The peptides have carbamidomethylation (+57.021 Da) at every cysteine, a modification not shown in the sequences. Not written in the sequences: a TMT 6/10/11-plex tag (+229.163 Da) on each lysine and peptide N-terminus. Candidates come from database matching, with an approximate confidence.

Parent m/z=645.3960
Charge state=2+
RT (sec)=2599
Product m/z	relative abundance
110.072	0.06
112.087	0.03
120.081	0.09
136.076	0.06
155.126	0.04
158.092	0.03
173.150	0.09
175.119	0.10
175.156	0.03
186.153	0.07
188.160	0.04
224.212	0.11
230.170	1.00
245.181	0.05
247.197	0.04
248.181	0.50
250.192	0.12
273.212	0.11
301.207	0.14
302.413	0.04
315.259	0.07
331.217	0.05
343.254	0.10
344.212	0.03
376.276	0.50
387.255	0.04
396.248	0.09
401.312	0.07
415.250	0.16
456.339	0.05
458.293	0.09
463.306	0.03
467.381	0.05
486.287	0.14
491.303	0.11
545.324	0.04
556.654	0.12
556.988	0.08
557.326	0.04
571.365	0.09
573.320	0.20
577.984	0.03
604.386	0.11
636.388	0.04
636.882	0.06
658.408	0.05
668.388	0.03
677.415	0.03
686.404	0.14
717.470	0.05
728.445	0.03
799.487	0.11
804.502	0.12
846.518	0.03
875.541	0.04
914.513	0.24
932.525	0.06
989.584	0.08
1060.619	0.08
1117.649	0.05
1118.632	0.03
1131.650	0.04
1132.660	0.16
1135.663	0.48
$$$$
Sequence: ANASLLDK - 99%
Elemental formula: C51[13C]8H102N12[15N]2O17; Mass error: +1.4 ppm; Cleavages seen: 7 of 7; Stretches of unproven order: none
Interpreted peaks: 376.276 y1; 491.303 y2; 604.386 y3; 717.470 y4; 804.502 y5; 875.541 y6; 989.584 y7; 301.207 b1; 415.250 b2; 486.287 b3; 573.320 b4; 686.404 b5; 799.487 b6; 914.513 b7; 668.388 b5-18; 273.212 a1; 387.255 a2; 458.293 a3; 545.324 a4; 658.408 a5; 636.388 parent-18^2+; 636.882 parent-17^2+; 230.170 tag ion

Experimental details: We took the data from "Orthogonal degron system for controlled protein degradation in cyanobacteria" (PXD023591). Species: Synechococcus elongatus PCC 7942 = FACHB-805. Sample details: strain: PCC 7942; method: TMT labelling, nanoLC-MS/MS Q Exactive HF-X, HCD DDA; mixed conditions: uninduced, 2 h induced, 4 h induced degron system (3 replicates each). The peptides come from proteins digested with trypsin.